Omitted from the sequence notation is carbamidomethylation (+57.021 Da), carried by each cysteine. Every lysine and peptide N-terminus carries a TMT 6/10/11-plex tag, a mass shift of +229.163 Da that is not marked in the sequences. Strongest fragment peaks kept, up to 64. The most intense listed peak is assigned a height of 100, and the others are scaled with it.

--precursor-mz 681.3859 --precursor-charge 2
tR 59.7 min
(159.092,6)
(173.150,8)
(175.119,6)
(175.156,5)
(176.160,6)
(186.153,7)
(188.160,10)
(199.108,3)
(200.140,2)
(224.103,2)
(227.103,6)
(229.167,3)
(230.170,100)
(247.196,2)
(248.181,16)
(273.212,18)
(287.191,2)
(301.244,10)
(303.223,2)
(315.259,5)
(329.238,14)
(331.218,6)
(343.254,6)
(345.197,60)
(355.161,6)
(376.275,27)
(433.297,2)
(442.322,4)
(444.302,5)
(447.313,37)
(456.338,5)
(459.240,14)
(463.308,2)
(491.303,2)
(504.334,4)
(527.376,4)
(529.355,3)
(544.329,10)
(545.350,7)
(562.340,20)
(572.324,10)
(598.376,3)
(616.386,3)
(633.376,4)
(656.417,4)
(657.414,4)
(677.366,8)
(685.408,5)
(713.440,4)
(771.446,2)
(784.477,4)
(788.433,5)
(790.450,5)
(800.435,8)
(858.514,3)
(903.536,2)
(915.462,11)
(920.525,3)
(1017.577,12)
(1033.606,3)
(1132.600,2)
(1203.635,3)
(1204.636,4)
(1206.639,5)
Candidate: N[+0.9840]NLIDDAK
Est. probability: 99%
Could also be: none found
Molecular formula: C53[13C]8H102N12[15N]2O20 | Calculated mass: 1360.7604 Da | Bonds covered: 7 of 7 | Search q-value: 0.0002 | Organism: Mus musculus | Stretches of unproven order: none
Matched peaks:
(159.092,6) <none>
(173.150,8) <none>
(175.119,6) <none>
(175.156,5) <none>
(176.160,6) <none>
(186.153,7) <none>
(188.160,10) <none>
(199.108,3) <none>
(200.140,2) <none>
(224.103,2) <none>
(227.103,6) <none>
(229.167,3) <none>
(230.170,100) <intact tag>
(247.196,2) <none>
(248.181,16) <none>
(273.212,18) <none>
(287.191,2) <none>
(301.244,10) <none>
(303.223,2) <none>
(315.259,5) <none>
(329.238,14) <none>
(331.218,6) <none>
(343.254,6) <none>
(345.197,60) <b1>
(355.161,6) <none>
(376.275,27) <y1>
(433.297,2) <none>
(442.322,4) <none>
(444.302,5) <none>
(447.313,37) <y2>
(456.338,5) <none>
(459.240,14) <b2>
(463.308,2) <none>
(491.303,2) <none>
(504.334,4) <none>
(527.376,4) <none>
(529.355,3) <none>
(544.329,10) <a3>
(545.350,7) <none>
(562.340,20) <y3>
(572.324,10) <b3>
(598.376,3) <none>
(616.386,3) <none>
(633.376,4) <none>
(656.417,4) <none>
(657.414,4) <a4>
(677.366,8) <y4>
(685.408,5) <b4>
(713.440,4) <none>
(771.446,2) <none>
(784.477,4) <none>
(788.433,5) <none>
(790.450,5) <y5>
(800.435,8) <b5>
(858.514,3) <none>
(903.536,2) <y6>
(915.462,11) <b6>
(920.525,3) <none>
(1017.577,12) <y7>
(1033.606,3) <none>
(1132.600,2) <none>
(1203.635,3) <none>
(1204.636,4) <none>
(1206.639,5) <none>

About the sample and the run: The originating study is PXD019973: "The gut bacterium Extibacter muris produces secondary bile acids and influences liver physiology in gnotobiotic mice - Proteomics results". Derived from Mus musculus. Recorded for this sample: material: liver. Proteolytic enzyme: trypsin. Data acquired on Q Exactive HF.